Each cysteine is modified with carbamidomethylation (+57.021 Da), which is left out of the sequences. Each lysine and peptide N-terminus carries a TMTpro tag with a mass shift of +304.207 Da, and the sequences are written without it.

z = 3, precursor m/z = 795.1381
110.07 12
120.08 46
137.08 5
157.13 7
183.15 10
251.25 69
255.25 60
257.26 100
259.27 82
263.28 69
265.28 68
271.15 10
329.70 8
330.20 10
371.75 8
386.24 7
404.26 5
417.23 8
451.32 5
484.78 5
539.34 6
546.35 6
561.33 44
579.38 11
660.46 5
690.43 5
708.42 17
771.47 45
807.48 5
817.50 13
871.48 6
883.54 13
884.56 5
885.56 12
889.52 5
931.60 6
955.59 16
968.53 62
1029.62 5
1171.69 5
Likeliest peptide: QGAPLIAFSLLPYEQK - 99%
Modifications: only the fixed ones
Monoisotopic mass: 2382.3808 Da
Error: +4.9 ppm
Explained intensity: 30%
Neutral mass: 2382.392 Da
Fragment ions: 120.08 imm F; 451.32 y1; 484.78 y5(2+); 561.33 b3; 579.38 y2; 708.42 y3; 771.47 b5; 871.48 y4; 884.56 b6; 955.59 b7; 968.53 y5; 1171.69 b9-H2O

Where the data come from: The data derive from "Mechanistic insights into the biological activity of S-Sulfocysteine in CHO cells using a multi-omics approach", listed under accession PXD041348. The sample analysed here came from Cricetulus griseus. Recorded for this sample: run type: fraction series; strain: CHO-K1 GS; material: cells; extract: tryptic peptides, high pH reversed-phase fraction; fraction: fraction 4. The proteins were cleaved with trypsin. Data were collected on timsTOF Pro.